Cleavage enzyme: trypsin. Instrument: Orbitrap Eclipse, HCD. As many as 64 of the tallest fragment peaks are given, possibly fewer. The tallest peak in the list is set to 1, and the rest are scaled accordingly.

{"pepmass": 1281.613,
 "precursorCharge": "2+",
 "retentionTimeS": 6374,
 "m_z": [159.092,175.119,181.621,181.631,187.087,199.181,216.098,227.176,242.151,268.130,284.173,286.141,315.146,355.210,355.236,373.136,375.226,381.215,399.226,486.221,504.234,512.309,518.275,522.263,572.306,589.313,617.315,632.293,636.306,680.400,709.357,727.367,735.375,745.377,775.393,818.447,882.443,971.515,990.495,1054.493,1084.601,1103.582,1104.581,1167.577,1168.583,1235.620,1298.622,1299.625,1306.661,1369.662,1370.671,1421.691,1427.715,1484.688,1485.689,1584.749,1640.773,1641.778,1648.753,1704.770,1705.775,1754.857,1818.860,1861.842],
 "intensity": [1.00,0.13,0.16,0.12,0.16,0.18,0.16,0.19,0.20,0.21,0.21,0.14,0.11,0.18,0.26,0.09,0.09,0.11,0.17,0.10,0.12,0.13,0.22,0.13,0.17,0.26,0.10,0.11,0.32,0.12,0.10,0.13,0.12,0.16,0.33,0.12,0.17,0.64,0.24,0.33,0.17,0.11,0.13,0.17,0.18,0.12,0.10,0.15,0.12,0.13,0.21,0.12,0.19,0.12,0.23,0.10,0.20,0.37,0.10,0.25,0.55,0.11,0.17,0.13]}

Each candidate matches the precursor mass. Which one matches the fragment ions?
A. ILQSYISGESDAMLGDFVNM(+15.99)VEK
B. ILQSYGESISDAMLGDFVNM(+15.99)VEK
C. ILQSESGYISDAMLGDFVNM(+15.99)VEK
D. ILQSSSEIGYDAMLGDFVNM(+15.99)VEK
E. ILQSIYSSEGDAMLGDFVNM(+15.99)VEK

D, that is, ILQSSSEIGYDAMLGDFVNM(+15.99)VEK. b and y ion matches: 12 for A, 12 for B, 12 for C, 14 for D and 12 for E.

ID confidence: near certain
Peaks accounted for:
- 199.18: a2
- 227.18: b2
- 286.14: internal LGD
- 355.24: b3
- 375.23: y3
- 522.26: y4
- 572.31: y5-CH4SO
- 636.31: y5
- 727.37: b7-H2O
- 735.38: y6
- 745.38: b7
- 818.45: y7-CH4SO
- 882.44: y7
- 990.50: y9-CH4SO
- 1054.49: y9
- 1103.58: y10-CH4SO
- 1104.58: y10-CH4SO iso1
- 1167.58: y10
- 1168.58: y10 iso1
- 1298.62: y11
- 1299.63: y11 iso1
- 1369.66: y12
- 1370.67: y12 iso1
- 1484.69: y13
- 1640.77: y15-CH4SO
- 1641.78: y15-CH4SO iso1
- 1704.77: y15
Further peaks fit a co-eluting peptide: GAWPSTLLSVQNVIDC(+57.02)GNAGSC(+57.02)EGGNDLPVWAYAHK (3+), giving y2 284.17, b3 315.15, y3 355.21, y4 518.28, y5 589.31, y6 775.39, y8 971.52, y9 1084.60, y13 1427.72